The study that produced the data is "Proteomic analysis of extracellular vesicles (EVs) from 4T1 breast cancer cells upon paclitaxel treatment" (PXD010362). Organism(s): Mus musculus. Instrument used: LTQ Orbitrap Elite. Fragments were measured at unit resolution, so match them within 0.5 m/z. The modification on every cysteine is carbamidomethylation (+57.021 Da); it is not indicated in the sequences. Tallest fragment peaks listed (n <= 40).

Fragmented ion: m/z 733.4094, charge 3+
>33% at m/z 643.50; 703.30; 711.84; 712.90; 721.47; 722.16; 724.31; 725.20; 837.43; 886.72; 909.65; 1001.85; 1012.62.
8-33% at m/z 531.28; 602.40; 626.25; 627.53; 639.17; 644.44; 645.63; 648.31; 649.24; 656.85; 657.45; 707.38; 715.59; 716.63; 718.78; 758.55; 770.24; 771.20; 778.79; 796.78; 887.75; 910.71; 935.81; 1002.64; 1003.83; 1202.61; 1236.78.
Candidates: no reliable match